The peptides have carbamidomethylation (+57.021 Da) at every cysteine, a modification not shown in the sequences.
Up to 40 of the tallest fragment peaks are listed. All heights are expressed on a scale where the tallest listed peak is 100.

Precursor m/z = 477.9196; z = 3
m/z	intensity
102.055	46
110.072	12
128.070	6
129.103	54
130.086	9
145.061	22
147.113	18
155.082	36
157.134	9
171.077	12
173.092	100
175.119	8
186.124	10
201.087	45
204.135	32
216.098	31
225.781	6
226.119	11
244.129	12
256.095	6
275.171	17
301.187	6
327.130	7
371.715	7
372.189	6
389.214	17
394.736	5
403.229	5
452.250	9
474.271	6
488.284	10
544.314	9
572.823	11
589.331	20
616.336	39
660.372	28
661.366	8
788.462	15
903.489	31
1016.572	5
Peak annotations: [(147.113, "y1+"), (204.135, "y2+"), (275.171, "y3+"), (389.214, "y4+"), (488.284, "y5+"), (589.331, "y6+"), (660.372, "y7+"), (788.462, "y8+"), (394.736, "y8++"), (903.489, "y9+"), (452.250, "y9++"), (1016.572, "y10+"), (544.314, "y11++"), (572.823, "y12++"), (616.336, "y13++"), (201.087, "b2+"), (129.103, "y1-H2O+"), (130.086, "y1-NH3+"), (186.124, "y2-H2O+"), (372.189, "y4-NH3+"), (327.130, "b4-H2O+"), (173.092, "a2+"), (145.061, "SG internal"), (216.098, "SGA internal"), (244.129, "DK internal"), (301.187, "KAT internal"), (102.055, "imm E")]
Rank 1: AESGAIDKATVNAGK
Conf.: 99%
Chemical formula: C59H102N18O23
Theoretical neutral mass: 1430.7365 Da
Share of listed intensity explained: 82%
Bond coverage: 13 of 14
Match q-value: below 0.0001

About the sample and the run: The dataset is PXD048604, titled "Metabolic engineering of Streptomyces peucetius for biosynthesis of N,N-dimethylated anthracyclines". The sample was sourced from Streptomyces peucetius subsp. caesius. Proteolysis was carried out with trypsin. These are HCD spectra acquired on Q Exactive HF.